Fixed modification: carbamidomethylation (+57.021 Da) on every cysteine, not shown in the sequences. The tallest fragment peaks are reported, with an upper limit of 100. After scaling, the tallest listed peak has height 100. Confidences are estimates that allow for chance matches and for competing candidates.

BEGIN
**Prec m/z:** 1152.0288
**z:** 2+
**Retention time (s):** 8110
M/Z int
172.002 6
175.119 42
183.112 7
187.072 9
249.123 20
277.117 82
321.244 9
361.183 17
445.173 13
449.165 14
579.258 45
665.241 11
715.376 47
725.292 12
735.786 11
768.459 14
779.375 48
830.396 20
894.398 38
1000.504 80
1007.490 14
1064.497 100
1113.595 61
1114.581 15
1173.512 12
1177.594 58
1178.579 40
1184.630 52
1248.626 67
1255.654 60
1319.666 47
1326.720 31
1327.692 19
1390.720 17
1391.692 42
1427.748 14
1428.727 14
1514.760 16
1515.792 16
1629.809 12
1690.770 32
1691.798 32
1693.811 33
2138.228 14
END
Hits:
1) FEFDADSTAAALGIDSIAM[+15.9949]ADR | almost certain
Chemical formula: C98H151N25O37S; Theoretical neutral mass: 2302.0423 Da; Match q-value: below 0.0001; Measured neutral mass: 2302.043 Da; Order taken from the database: F1-E2, F3-A5, S7-T8, S16-I17, A18-M19, A20-D21
Assignments: y_1 175.119; int. DA 187.072; a_2 249.123; b_2 277.117; y_3 361.183; int. FDAD 449.165; y_5 579.258; y_7-CH4SO 715.376; b_6 725.292; y_7 779.375; y_8 894.398; y_10-CH4SO 1000.504; y_9 1007.490; y_10 1064.497; y_11-CH4SO 1113.595; y_11 1177.594; y_12-CH4SO 1184.630; y_12 1248.626; y_13 1319.666; y_14 1390.720; y_15-CH4SO 1427.748; y_17-CH4SO 1629.809; y_17 1693.811

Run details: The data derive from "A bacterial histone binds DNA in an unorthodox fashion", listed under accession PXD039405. Digested with trypsin. Fragmentation = HCD.